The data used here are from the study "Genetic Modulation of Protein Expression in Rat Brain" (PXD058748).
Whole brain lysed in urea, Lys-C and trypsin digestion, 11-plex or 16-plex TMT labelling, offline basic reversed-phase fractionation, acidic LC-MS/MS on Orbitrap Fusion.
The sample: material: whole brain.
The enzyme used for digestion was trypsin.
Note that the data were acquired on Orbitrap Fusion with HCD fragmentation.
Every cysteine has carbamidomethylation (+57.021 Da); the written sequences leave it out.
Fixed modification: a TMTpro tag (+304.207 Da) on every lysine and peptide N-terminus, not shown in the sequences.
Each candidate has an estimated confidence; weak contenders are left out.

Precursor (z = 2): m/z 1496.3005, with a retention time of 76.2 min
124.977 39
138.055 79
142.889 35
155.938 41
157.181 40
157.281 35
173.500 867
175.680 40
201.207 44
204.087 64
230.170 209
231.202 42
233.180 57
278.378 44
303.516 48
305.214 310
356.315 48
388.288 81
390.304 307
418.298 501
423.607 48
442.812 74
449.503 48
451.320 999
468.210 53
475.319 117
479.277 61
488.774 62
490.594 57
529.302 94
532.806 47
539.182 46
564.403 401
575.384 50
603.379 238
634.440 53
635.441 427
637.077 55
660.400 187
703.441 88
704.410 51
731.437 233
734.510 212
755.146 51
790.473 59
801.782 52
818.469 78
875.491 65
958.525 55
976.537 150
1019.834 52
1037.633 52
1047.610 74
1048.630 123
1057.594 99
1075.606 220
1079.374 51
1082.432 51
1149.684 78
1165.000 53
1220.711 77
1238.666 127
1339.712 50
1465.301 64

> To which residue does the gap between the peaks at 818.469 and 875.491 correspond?
The residue matching the gap of 57.022 is glycine (G), residue mass 57.021.

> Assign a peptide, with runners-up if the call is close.
IGQGASGTVYTAM[+15.9949]DVATGQEVAIK 0.99

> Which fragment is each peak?
305.214 = tag ion, 390.304 = a(1), 418.298 = b(1), 451.320 = y(1), 475.319 = b(2), 564.403 = y(2), 575.384 = a(3), 603.379 = b(3), 635.441 = y(3), 660.400 = b(4), 703.441 = a(5), 731.437 = b(5), 734.510 = y(4), 790.473 = a(6), 818.469 = b(6), 875.491 = b(7), 958.525 = b(8)-H2O, 976.537 = b(8), 1047.610 = a(9), 1048.630 = y(7), 1057.594 = b(9)-H2O, 1075.606 = b(9), 1149.684 = y(8), 1220.711 = y(9), 1238.666 = b(10), 1339.712 = b(11)

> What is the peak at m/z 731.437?
It is b(5) at m/z 731.437: the first 5 residues (IGQGA), charge 1+.

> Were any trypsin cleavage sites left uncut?
No, none.